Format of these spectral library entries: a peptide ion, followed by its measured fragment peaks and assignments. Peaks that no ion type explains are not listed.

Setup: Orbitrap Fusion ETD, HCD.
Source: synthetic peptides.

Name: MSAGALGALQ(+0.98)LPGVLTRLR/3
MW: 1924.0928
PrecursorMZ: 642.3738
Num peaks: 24
104.053 13 Imm-M
175.119 5 y1
183.149 3 int. LP-CO
191.085 12 a2
201.069 4 b2-H2O
211.144 4 int. LP
219.080 8 b2
242.150 3 int. GAL
272.106 8 b3-H2O
287.138 4 int. SAGA
456.295 8 y8^2
512.837 12 y9^2
577.360 5 y10^2
633.898 12 y11^2
669.417 11 y12^2
697.928 100 y13^2
754.471 59 y14^2
789.990 17 y15^2
818.501 45 y16^2
854.019 59 y17^2
888.526 5 y18-H2O^2
894.552 4 y8-NH3
897.535 53 y18^2
911.581 4 y8
Certainty: 0.99

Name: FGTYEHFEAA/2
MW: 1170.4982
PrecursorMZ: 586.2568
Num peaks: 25
102.055 4 Imm-E
110.071 18 Imm-H
120.081 100 Imm-F
131.081 8 int. GT-CO
136.076 10 Imm-Y
159.076 12 int. GT
161.092 15 y2
177.102 11 a2
205.097 19 b2
277.118 6 int. FE
285.133 3 int. HF
306.145 7 b3
414.180 6 int. EHF
432.687 3 b7-H2O^2
497.207 11 b8-H2O^2
574.256 5 y5
717.304 7 b6-H2O
735.314 10 b6
864.351 13 b7-H2O
866.364 7 y7
882.377 6 b7
967.419 7 y8
1006.444 5 y9-H2O
1011.414 9 b8
1024.429 16 y9
Certainty: 0.99